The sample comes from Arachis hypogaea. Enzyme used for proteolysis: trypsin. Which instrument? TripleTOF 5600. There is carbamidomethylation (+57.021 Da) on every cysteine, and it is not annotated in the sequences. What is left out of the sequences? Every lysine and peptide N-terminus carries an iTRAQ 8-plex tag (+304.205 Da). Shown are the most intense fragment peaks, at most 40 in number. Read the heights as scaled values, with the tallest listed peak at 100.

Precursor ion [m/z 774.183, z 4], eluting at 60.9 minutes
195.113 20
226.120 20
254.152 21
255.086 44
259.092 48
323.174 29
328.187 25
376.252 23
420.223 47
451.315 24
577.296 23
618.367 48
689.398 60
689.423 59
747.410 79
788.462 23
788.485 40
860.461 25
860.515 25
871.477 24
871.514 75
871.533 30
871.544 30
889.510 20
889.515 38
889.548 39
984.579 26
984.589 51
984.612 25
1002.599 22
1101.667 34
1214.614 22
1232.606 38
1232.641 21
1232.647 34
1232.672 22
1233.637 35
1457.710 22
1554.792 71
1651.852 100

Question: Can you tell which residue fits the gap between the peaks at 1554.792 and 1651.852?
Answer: Gap of 97.060 observed, consistent with residue mass 97.053 for proline (P).

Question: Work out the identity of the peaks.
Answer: y(3) 2+ (195.113) | y(5) (577.296) | y(7) (747.410) | y(12) (1232.641) | y(15) (1554.792) | y(16) (1651.852) | b(1) (376.252) | b(3) (618.367) | b(4) (689.423) | b(5) (788.485) | b(6) (889.515) | b(7) (1002.599) | b(8) (1101.667) | y(12)-H2O (1214.614) | b(6)-H2O (871.514) | b(7)-H2O (984.612) | internal PQ (226.120) | internal PPQ (323.174) | internal VLD (328.187) | internal PPPQ (420.223)

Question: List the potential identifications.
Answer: ALEAVTIVLDLPPPQPGSMLGLTSVDR 99%

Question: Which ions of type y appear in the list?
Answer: y3, y5, y7, y12, y15 and y16.

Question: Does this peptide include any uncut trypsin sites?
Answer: No missed cleavages.